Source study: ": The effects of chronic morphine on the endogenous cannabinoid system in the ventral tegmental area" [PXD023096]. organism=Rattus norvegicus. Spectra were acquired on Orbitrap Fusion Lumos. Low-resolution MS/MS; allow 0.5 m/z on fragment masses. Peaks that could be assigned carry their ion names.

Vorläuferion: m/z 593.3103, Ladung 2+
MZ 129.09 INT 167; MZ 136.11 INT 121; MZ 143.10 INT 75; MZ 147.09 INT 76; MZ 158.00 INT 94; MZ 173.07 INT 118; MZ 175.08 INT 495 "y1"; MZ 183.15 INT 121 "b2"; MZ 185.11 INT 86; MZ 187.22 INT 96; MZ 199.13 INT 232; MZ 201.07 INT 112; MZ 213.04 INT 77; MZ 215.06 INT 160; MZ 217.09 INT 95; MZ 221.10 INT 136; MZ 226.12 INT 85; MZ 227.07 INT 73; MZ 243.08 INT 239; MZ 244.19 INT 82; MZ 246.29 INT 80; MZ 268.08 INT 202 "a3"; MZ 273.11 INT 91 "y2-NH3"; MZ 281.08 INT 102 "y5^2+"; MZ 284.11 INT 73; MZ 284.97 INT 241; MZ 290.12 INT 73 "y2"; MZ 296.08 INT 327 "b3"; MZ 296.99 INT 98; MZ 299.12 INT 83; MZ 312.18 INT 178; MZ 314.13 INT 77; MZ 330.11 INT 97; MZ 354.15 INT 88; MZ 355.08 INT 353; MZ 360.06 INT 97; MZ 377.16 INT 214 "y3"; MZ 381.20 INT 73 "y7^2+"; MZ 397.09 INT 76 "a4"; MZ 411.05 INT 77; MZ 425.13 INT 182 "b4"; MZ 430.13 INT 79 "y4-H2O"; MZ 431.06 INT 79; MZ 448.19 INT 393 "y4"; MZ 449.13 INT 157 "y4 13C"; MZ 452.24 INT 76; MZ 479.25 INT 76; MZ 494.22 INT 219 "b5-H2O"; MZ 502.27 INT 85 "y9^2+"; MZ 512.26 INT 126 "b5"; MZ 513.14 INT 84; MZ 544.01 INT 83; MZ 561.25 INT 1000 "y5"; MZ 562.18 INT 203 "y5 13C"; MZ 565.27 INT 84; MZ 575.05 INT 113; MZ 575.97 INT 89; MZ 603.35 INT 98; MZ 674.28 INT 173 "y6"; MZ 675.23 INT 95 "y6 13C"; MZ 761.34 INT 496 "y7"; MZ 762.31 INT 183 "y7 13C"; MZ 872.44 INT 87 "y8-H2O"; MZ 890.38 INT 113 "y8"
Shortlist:
1. [Gln->pyro-Glu]-QALESILASDR - near certain
Theoretical neutral mass: 1184.6037 Da | Protein: Rab3 GTPase-activating protein non-catalytic subunit (Rab3gap2, Q5U1Z0) | Location: 591-601 | Organism: Rattus norvegicus